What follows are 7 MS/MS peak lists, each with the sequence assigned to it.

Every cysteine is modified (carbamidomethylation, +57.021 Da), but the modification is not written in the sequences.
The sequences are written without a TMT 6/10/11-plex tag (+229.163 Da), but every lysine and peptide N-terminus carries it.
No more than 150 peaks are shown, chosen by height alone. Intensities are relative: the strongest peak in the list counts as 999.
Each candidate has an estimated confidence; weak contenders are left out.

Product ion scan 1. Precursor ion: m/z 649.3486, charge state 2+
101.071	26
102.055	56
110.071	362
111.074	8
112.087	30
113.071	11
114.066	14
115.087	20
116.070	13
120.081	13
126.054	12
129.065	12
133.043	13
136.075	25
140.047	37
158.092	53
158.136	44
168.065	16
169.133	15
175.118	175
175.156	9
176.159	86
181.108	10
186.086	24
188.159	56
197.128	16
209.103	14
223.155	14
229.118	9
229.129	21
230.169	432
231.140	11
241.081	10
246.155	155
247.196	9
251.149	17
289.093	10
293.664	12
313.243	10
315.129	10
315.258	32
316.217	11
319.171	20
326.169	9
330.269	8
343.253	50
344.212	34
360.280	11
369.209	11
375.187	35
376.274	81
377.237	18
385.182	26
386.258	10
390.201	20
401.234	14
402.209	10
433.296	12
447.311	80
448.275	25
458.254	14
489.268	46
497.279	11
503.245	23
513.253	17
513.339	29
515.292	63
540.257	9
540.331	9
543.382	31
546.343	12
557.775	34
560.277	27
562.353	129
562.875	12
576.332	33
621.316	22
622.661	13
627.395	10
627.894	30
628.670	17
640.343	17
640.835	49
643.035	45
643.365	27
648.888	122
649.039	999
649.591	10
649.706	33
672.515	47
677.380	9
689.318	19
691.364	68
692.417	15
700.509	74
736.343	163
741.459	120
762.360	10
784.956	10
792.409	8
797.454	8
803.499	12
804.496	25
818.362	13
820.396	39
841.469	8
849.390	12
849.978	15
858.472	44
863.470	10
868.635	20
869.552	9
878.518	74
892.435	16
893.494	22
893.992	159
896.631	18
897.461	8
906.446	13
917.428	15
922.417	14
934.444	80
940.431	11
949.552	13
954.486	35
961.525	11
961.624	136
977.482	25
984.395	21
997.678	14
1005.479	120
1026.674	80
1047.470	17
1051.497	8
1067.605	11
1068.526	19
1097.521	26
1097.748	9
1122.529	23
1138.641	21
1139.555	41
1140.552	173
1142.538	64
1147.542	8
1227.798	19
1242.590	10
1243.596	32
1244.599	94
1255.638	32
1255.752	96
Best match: NGGYDWK
P(correct): 0.90
Could also be: none
Marked peaks: 136.075 = imm Y | 230.169 = whole tag | 316.217 = a1 | 344.212 = b1 | 376.274 = y1 | 401.234 = b2 | 458.254 = b3 | 562.353 = y2 | 621.316 = b4 | 640.343 = parent-H2O^2 | 640.835 = parent-NH3^2 | 677.380 = y3 | 736.343 = b5 | 897.461 = y5 | 922.417 = b6 | 954.486 = y6

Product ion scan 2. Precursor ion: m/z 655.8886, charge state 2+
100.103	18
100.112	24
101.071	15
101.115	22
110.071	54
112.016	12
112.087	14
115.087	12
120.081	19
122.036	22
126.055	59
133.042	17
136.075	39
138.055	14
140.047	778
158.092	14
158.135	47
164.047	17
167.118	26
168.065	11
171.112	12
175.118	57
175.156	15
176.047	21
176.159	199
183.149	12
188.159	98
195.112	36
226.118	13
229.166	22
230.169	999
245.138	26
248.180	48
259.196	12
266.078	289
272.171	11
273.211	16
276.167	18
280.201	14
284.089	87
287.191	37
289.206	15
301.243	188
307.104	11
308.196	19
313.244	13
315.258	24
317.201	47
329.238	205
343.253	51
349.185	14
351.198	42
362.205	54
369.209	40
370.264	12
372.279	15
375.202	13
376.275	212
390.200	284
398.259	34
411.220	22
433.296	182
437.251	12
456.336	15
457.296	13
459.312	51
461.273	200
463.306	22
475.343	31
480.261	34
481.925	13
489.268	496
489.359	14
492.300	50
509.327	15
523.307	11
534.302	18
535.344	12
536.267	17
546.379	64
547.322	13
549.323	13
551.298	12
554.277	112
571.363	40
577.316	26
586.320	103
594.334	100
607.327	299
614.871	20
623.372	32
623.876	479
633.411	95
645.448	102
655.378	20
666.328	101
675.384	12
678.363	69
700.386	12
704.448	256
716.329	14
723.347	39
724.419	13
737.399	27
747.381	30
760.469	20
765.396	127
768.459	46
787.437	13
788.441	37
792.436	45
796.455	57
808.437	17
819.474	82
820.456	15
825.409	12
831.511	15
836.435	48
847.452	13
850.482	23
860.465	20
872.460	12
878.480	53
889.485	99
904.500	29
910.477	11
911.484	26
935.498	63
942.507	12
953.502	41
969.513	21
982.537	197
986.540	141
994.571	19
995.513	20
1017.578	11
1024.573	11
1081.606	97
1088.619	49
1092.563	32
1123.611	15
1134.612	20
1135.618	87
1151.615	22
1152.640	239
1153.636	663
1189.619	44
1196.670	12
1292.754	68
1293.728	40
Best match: SYADGIVK
P(correct): 0.90
Could also be: none
Marked peaks: 136.075 = imm Y | 230.169 = whole tag | 289.206 = a1 | 317.201 = b1 | 376.275 = y1 | 475.343 = y2 | 480.261 = b2 | 523.307 = a3 | 551.298 = b3 | 645.448 = y4 | 666.328 = b4 | 723.347 = b5 | 760.469 = y5 | 808.437 = a6 | 831.511 = y6 | 836.435 = b6 | 935.498 = b7 | 994.571 = y7

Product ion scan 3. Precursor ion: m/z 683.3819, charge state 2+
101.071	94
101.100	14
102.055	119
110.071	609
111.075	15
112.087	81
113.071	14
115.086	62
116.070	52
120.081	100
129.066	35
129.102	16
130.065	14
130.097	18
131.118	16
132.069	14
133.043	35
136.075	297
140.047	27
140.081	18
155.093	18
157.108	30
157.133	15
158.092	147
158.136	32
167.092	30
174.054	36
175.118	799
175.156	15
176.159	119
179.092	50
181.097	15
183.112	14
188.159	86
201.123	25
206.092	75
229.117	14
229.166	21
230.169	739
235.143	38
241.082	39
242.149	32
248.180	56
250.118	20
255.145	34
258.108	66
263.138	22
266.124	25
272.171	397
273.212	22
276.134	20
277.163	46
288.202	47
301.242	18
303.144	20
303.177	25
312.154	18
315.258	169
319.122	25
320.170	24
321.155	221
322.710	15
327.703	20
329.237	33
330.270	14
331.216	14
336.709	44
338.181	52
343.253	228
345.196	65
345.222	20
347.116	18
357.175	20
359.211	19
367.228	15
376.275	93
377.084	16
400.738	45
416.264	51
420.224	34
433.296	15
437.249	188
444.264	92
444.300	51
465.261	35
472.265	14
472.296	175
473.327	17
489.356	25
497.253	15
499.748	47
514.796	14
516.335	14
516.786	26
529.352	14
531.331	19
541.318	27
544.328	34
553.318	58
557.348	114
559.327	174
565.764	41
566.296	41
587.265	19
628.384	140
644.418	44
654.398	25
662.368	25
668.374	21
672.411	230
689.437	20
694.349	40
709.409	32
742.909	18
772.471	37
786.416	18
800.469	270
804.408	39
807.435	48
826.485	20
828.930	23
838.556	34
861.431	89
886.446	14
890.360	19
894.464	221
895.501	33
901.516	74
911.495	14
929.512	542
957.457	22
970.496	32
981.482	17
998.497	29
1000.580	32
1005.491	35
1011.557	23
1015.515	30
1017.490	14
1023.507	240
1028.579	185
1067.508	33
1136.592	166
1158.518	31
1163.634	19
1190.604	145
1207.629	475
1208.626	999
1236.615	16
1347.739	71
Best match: LESLQEVYR
P(correct): 0.99
Could also be: none
Marked peaks: 101.071 = imm Q | 102.055 = imm E | 112.087 = imm R-NH3 | 136.075 = imm Y | 157.108 = y1-H2O | 158.092 = y1-NH3 | 175.118 = y1 | 230.169 = whole tag | 315.258 = a1 | 320.170 = y2-H2O | 321.155 = y2-NH3 | 338.181 = y2 | 343.253 = b1 | 357.175 = internal-QEV | 420.224 = y3-NH3 | 437.249 = y3 | 444.300 = a2 | 472.296 = b2 | 531.331 = a3 | 541.318 = b3-H2O | 559.327 = b3 | 566.296 = y4 | 644.418 = a4 | 654.398 = b4-H2O | 672.411 = b4 | 694.349 = y5 | 772.471 = a5 | 800.469 = b5 | 807.435 = y6 | 894.464 = y7 | 901.516 = a6 | 911.495 = b6-H2O | 929.512 = b6 | 1000.580 = a7 | 1005.491 = y8-H2O | 1011.557 = b7-NH3 | 1023.507 = y8 | 1028.579 = b7

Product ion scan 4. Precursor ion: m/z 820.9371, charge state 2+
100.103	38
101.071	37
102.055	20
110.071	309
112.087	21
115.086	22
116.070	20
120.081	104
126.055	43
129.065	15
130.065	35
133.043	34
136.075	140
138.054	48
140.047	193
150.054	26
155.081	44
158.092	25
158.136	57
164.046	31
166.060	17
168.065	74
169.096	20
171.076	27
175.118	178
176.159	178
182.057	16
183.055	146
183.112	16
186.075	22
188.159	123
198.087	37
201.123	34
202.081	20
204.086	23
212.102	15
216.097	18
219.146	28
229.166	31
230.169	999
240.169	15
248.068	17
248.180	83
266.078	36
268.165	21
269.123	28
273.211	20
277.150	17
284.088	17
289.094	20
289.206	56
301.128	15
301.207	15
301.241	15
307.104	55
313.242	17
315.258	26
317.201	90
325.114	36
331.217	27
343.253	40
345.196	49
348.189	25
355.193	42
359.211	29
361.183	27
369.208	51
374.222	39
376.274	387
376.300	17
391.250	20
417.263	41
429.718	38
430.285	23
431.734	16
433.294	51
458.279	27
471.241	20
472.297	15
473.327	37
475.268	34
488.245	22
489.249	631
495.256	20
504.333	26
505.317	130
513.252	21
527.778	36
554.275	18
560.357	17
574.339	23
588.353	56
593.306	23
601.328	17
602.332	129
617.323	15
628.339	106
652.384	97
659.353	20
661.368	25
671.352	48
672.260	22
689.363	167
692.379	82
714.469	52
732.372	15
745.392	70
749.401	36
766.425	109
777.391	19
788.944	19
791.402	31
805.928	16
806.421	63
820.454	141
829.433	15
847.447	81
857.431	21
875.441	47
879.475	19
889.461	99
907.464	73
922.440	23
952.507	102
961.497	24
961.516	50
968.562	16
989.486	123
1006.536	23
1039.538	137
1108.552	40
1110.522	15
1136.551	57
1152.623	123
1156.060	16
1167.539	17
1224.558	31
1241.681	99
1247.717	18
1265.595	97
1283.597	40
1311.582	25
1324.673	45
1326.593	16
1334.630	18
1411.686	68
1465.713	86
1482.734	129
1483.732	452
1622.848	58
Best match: SGDISWNFEK
P(correct): 0.99
Could also be: none
Marked peaks: 102.055 = imm E | 120.081 = imm F | 230.169 = whole tag | 289.206 = a1 | 317.201 = b1 | 374.222 = b2 | 376.274 = y1 | 471.241 = b3-H2O | 489.249 = b3 | 505.317 = y2 | 574.339 = a4 | 602.332 = b4 | 652.384 = y3 | 661.368 = a5 | 671.352 = b5-H2O | 689.363 = b5 | 749.401 = y4-NH3 | 766.425 = y4 | 847.447 = a6 | 857.431 = b6-H2O | 875.441 = b6 | 952.507 = y5 | 989.486 = b7 | 1039.538 = y6 | 1108.552 = a8 | 1136.551 = b8 | 1152.623 = y7 | 1265.595 = b9 | 1324.673 = y9

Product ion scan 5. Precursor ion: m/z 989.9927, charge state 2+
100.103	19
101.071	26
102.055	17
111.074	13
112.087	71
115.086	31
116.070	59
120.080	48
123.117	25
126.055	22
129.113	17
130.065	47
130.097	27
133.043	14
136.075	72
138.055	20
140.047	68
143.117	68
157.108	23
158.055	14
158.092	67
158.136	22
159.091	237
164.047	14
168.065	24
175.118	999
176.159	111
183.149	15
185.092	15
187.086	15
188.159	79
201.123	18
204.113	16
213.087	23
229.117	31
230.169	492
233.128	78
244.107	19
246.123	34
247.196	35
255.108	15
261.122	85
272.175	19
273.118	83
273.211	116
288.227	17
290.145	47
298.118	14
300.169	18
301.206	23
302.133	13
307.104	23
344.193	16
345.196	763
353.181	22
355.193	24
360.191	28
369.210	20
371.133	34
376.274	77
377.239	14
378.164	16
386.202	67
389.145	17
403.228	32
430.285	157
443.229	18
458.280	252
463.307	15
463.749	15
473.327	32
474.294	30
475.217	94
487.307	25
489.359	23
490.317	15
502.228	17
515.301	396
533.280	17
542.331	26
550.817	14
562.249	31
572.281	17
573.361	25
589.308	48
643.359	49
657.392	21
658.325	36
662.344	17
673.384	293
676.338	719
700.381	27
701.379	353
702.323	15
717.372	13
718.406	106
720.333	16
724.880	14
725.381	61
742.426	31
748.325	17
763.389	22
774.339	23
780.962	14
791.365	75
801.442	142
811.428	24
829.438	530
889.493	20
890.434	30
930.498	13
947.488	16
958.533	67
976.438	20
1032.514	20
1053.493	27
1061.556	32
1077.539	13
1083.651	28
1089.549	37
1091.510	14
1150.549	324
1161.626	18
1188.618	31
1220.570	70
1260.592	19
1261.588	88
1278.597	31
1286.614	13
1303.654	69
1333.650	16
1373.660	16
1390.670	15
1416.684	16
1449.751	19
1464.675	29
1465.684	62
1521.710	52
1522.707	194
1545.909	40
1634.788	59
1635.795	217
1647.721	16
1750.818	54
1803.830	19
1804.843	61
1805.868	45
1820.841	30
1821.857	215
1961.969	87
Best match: DLGWQPYVDSWLDR
P(correct): 0.99
Could also be: none
Marked peaks: 101.071 = imm Q | 112.087 = imm R-NH3 | 129.113 = imm R | 136.075 = imm Y | 157.108 = y1-H2O | 158.092 = y1-NH3 | 159.091 = imm W | 175.118 = y1 | 201.123 = internal-LD-CO | 229.117 = internal-LD | 230.169 = whole tag | 233.128 = internal-PY-CO | 244.107 = internal-GW | 261.122 = internal-PY | 272.175 = internal-WL-CO | 273.118 = y2-NH3 | 290.145 = y2 | 300.169 = internal-WL | 302.133 = internal-VDS | 345.196 = b1 | 360.191 = internal-PYV | 371.133 = internal-DSW-H2O | 378.164 = internal-YVD | 386.202 = y3-NH3 | 389.145 = internal-DSW | 403.228 = y3 | 430.285 = a2 | 458.280 = b2 | 475.217 = internal-PYVD | 487.307 = a3 | 502.228 = internal-DSWL | 515.301 = b3 | 562.249 = internal-PYVDS | 572.281 = y4-NH3 | 589.308 = y4 | 658.325 = y5-H2O | 673.384 = a4 | 676.338 = y5 | 701.379 = b4 | 748.325 = internal-PYVDSW | 774.339 = y6-NH3 | 791.365 = y6 | 801.442 = a5 | 811.428 = b5-H2O | 829.438 = b5 | 890.434 = y7 | 1053.493 = y8 | 1061.556 = a7 | 1089.549 = b7 | 1150.549 = y9 | 1188.618 = b8 | 1260.592 = y10-H2O | 1261.588 = y10-NH3 | 1278.597 = y10 | 1286.614 = b9-NH3 | 1303.654 = b9 | 1373.660 = b10-NH3 | 1390.670 = b10 | 1464.675 = y11 | 1521.710 = y12 | 1634.788 = y13

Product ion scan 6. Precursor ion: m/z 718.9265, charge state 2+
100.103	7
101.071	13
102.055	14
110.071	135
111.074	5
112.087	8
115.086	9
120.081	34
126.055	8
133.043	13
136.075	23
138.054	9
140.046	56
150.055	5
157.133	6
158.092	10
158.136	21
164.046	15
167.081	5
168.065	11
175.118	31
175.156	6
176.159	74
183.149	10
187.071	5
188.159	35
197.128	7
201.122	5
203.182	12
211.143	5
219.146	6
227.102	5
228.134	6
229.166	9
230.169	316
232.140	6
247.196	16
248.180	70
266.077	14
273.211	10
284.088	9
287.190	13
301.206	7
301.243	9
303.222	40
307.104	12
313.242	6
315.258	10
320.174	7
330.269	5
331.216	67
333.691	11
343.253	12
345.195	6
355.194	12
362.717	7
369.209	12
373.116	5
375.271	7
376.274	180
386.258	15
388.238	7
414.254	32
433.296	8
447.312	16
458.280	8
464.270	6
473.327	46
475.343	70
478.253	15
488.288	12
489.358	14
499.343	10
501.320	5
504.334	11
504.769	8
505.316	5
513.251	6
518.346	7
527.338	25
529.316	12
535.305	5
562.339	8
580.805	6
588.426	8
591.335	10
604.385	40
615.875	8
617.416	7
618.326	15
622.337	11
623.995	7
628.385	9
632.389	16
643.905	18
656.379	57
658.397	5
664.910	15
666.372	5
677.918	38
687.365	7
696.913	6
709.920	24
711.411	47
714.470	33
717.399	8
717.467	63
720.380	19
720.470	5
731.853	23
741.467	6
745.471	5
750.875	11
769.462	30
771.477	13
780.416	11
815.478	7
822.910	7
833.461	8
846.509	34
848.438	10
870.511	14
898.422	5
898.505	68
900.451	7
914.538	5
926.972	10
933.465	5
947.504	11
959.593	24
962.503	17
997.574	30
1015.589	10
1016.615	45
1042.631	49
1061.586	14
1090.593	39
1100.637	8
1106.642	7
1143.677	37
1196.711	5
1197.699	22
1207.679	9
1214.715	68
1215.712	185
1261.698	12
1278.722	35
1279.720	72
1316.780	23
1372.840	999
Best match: TM[+15.9949]IELEVK
P(correct): 0.90
Could also be: none
Marked peaks: 102.055 = imm E | 230.169 = whole tag | 303.222 = a1 | 331.216 = b1 | 376.274 = y1 | 414.254 = b2-CH4SO | 475.343 = y2 | 478.253 = b2 | 527.338 = b3-CH4SO | 591.335 = b3 | 604.385 = y3 | 656.379 = b4-CH4SO | 709.920 = parent-H2O^2 | 769.462 = b5-CH4SO | 833.461 = b5 | 846.509 = y5 | 898.505 = b6-CH4SO | 959.593 = y6 | 962.503 = b6 | 997.574 = b7-CH4SO | 1042.631 = y7-CH4SO

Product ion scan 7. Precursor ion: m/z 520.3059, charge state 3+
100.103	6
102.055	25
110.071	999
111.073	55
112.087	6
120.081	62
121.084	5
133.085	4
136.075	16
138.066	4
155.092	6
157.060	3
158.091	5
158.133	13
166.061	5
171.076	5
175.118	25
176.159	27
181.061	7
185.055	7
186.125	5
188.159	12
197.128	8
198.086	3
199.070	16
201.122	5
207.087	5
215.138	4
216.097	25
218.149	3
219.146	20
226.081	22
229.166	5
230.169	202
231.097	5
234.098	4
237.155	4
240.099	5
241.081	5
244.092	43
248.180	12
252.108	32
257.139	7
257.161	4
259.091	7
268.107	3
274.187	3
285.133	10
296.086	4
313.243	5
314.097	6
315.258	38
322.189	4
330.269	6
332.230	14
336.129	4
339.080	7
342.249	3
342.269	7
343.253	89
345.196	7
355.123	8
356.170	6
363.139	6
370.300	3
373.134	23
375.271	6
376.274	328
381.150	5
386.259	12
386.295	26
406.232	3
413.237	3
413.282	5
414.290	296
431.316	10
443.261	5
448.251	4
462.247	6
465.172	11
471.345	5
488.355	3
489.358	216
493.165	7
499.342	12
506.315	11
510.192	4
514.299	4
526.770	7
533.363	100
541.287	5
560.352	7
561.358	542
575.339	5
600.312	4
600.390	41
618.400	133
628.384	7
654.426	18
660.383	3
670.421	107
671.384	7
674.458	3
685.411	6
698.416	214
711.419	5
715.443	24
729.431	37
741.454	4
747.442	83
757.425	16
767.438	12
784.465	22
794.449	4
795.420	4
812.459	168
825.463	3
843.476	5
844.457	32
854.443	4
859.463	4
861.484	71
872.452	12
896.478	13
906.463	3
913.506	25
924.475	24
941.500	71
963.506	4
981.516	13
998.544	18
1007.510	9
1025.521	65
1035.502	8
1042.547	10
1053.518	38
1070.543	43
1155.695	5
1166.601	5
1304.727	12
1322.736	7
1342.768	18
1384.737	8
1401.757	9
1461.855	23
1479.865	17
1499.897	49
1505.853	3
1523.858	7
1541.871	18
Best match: IAFHNEEIK
P(correct): 0.99
Could also be: none
Marked peaks: 102.055 = imm E | 110.071 = imm H | 111.073 = imm H isotope | 120.081 = imm F | 121.084 = imm F isotope | 216.097 = internal-NE-CO | 226.081 = internal-NE-H2O | 230.169 = whole tag | 231.097 = internal-EE-CO | 241.081 = internal-EE-H2O | 244.092 = internal-NE | 252.108 = internal-HN | 257.139 = internal-FH-CO | 259.091 = internal-EE | 285.133 = internal-FH | 315.258 = a1 | 343.253 = b1 | 355.123 = internal-NEE-H2O | 356.170 = internal-AFH | 363.139 = internal-HNE-H2O | 373.134 = internal-NEE | 376.274 = y1 | 381.150 = internal-HNE | 386.295 = a2 | 414.290 = b2 | 462.247 = b6-H2O^2 | 471.345 = y2-H2O | 489.358 = y2 | 510.192 = internal-HNEE | 514.299 = parent-H2O^3 | 526.770 = b7-H2O^2 | 533.363 = a3 | 561.358 = b3 | 600.312 = y8-NH3^2 | 600.390 = y3-H2O | 618.400 = y3 | 670.421 = a4 | 698.416 = b4 | 729.431 = y4-H2O | 747.442 = y4 | 784.465 = a5 | 794.449 = b5-H2O | 812.459 = b5 | 843.476 = y5-H2O | 844.457 = y5-NH3 | 861.484 = y5 | 913.506 = a6 | 924.475 = b6-NH3 | 941.500 = b6 | 981.516 = y6-NH3 | 998.544 = y6 | 1042.547 = a7 | 1053.518 = b7-NH3 | 1070.543 = b7 | 1166.601 = b8-NH3

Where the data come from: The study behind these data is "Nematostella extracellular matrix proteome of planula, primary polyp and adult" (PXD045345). Sample species: Nematostella vectensis. Proteins were subjected to digestion with trypsin. Spectra were acquired on Q Exactive.